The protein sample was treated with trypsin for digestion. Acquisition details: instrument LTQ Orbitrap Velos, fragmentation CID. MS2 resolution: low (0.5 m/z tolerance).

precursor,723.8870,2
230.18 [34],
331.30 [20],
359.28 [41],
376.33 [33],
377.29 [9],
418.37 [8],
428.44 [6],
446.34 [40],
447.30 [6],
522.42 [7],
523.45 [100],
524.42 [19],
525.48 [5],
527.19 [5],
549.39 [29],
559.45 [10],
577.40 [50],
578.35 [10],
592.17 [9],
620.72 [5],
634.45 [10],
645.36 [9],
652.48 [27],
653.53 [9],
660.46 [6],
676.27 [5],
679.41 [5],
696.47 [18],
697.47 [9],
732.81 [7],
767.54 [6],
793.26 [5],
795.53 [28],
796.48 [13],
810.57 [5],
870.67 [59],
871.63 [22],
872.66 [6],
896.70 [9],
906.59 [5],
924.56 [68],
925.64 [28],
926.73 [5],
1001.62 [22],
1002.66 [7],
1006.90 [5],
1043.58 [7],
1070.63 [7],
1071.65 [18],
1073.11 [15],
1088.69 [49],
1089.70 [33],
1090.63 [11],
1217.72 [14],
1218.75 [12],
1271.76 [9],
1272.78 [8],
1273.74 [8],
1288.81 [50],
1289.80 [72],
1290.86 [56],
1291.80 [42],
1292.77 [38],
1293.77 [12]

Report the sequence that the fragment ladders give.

The precursor ion (m/z 723.8870, charge 2+) has a neutral mass of 1445.759 Da.

For the y series, read from the C-terminus and start from water plus a proton (19.018):
y1 376.33: +357.31 = K(+229.16)
y2 523.45: +147.12 = F
y3 652.48: +129.03 = E
y5 870.67: +218.19 = a gap that fits A + F, or A + M(+15.99), or M + S (order open)
y6 1001.62: +130.95 = M
y7 1088.69: +87.07 = S
Last y ion to whole peptide (MH+): 358.08 = E with the terminal +229.16

The b-ion series, read from the N-terminus, with a start of 1.007 (one proton):
b1 359.28: +358.27 = E with the terminal +229.16
b2 446.34: +87.06 = S
b3 577.40: +131.06 = M
b5 795.53: +218.13 = a gap that fits A + F, or A + M(+15.99), or M + S (order open)
b6 924.56: +129.03 = E
b7 1071.65: +147.09 = F
From the end of the b ladder to the whole peptide (MH+, less water): 357.11 = K(+229.16)

So far the sequence reads [+229.1629]-ESM<218.13>EFK[+229.1629], with masses in place of the unread parts.

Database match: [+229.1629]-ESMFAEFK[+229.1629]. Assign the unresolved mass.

The gap of 218.13 is FA, calculated 218.106.
Total: 1445.763 Da calculated, 1445.759 Da from the precursor.

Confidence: very high, 99%
Peaks accounted for: 523.45 -> y2+; 924.56 -> b6+; 870.67 -> y5+; 577.40 -> b3+; 1088.69 -> y7+; 359.28 -> b1+; 446.34 -> b2+; 1089.70 -> y7+ iso1; 376.33 -> y1+; 549.39 -> a3+; 925.64 -> b6+ iso1; 795.53 -> b5+; 652.48 -> y3+; 1001.62 -> y6+; 871.63 -> y5+ iso1; 331.30 -> a1+; 524.42 -> y2+ iso1; 1071.65 -> b7+; 696.47 -> a4+; 796.48 -> b5+ iso1; 559.45 -> b3-H2O+; 634.45 -> y3-H2O+; 578.35 -> b3+ iso1; 377.29 -> y1+ iso1; 653.53 -> y3+ iso1; 418.37 -> a2+; 1043.58 -> a7+; 1002.66 -> y6+ iso1; 1070.63 -> y7-H2O+; 447.30 -> b2+ iso1; 428.44 -> b2-H2O+; 767.54 -> a5+; 906.59 -> b6-H2O+